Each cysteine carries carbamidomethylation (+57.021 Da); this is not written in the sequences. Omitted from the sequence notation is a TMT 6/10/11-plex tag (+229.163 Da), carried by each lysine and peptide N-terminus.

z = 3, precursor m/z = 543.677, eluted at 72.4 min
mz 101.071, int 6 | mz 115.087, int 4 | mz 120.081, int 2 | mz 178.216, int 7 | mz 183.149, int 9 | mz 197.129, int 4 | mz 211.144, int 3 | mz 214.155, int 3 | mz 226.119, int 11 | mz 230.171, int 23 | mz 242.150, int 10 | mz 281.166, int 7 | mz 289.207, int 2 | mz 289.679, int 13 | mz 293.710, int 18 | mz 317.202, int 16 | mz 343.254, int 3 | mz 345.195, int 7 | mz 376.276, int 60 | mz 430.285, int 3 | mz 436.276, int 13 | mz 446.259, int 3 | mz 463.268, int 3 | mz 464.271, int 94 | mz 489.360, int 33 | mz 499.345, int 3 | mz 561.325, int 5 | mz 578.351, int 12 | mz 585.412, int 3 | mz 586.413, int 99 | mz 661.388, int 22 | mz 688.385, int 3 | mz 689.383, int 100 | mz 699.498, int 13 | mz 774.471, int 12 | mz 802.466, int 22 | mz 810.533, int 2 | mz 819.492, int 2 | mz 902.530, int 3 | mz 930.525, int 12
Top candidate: SFPQIQLPLK
Confidence: 0.99
PTMs: only the fixed ones; Chemical formula: C72[13C]8H131N15[15N]2O18; Backbone bonds with an ion: 9 of 9; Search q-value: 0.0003; Protein: Alanine aminotransferase 1 (Gpt, Q8QZR5); Protein positions: 414-423; Peptide ends: one end was not made by the enzyme
Fragment annotation:
mz 101.071, int 6, id imm(Q) | mz 115.087, int 4, id ? | mz 120.081, int 2, id imm(F) | mz 178.216, int 7, id ? | mz 183.149, int 9, id internal-LP-CO | mz 197.129, int 4, id ? | mz 211.144, int 3, id internal-LP | mz 214.155, int 3, id internal-QI-CO | mz 226.119, int 11, id internal-PQ | mz 230.171, int 23, id intact tag | mz 242.150, int 10, id internal-QI | mz 281.166, int 7, id ? | mz 289.207, int 2, id a1+ | mz 289.679, int 13, id ? | mz 293.710, int 18, id y3++ | mz 317.202, int 16, id b1+ | mz 343.254, int 3, id ? | mz 345.195, int 7, id ? | mz 376.276, int 60, id y1+ | mz 430.285, int 3, id ? | mz 436.276, int 13, id a2+ | mz 446.259, int 3, id b2-H2O+ | mz 463.268, int 3, id ? | mz 464.271, int 94, id b2+ | mz 489.360, int 33, id y2+ | mz 499.345, int 3, id ? | mz 561.325, int 5, id b3+ | mz 578.351, int 12, id ? | mz 585.412, int 3, id ? | mz 586.413, int 99, id y3+ | mz 661.388, int 22, id a4+ | mz 688.385, int 3, id ? | mz 689.383, int 100, id b4+ | mz 699.498, int 13, id y4+ | mz 774.471, int 12, id a5+ | mz 802.466, int 22, id b5+ | mz 810.533, int 2, id y5-NH3+ | mz 819.492, int 2, id ? | mz 902.530, int 3, id a6+ | mz 930.525, int 12, id b6+

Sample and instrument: The sample is from Mus musculus. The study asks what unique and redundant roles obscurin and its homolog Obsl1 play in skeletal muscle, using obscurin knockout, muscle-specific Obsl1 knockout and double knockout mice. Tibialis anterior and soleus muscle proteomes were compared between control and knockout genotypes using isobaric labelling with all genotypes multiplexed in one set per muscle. Digested with trypsin. Data were collected with HCD fragmentation on LTQ Orbitrap Elite.